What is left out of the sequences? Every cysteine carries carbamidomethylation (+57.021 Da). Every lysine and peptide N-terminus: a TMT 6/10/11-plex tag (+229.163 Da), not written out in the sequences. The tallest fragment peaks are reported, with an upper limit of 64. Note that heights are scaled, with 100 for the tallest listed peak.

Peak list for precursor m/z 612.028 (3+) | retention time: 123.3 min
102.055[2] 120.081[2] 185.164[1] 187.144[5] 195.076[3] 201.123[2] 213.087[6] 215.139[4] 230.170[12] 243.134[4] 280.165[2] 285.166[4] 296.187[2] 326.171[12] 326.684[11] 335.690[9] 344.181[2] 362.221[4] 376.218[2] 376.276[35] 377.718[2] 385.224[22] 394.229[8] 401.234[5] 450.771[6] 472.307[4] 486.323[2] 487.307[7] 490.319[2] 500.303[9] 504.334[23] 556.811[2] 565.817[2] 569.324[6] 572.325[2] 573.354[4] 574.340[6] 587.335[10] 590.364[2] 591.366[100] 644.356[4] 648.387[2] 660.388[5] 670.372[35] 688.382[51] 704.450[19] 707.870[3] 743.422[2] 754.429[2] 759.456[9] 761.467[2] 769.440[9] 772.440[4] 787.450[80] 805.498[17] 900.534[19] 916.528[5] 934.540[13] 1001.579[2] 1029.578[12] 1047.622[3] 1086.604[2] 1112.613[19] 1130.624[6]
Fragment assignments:
| m/z | ion |
|---|---|
| 376.276 | y1 |
| 504.334 | y2 |
| 591.366 | y3 |
| 296.187 | y3++ |
| 704.450 | y4 |
| 805.498 | y5 |
| 934.540 | y6 |
| 1047.622 | y7 |
| 401.234 | b2 |
| 500.303 | b3 |
| 587.335 | b4 |
| 688.382 | b5 |
| 787.450 | b6 |
| 900.534 | b7 |
| 1029.578 | b8 |
| 1130.624 | b9 |
| 486.323 | y2-H2O |
| 487.307 | y2-NH3 |
| 573.354 | y3-H2O |
| 574.340 | y3-NH3 |
| 916.528 | y6-H2O |
| 569.324 | b4-H2O |
| 670.372 | b5-H2O |
| 769.440 | b6-H2O |
| 1112.613 | b9-H2O |
| 472.307 | a3 |
| 660.388 | a5 |
| 759.456 | a6 |
| 1001.579 | a8 |
| 187.144 | internal TI-CO |
| 201.123 | internal TV |
| 215.139 | internal TI |
| 243.134 | internal IE |
| 326.171 | internal IET-H2O |
| 344.181 | internal IET |
| 102.055 | immonium E |
| 230.170 | tag ion |
Proposed peptide: GNVSTVIETISQK
Confidence: confident
PTMs: only the fixed ones; Theoretical neutral mass: 1833.0613 Da; Source protein: Acyl-CoA dehydrogenase family member 9 (ACAD9, A0ABI7WV24); Residues: 458-470; Residues the ladder does not order: G1-N2

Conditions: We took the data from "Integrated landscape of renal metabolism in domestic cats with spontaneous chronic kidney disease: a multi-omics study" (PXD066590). Species: Felis catus. Peptides were produced with trypsin as the protease. Instrument | Orbitrap Fusion Lumos.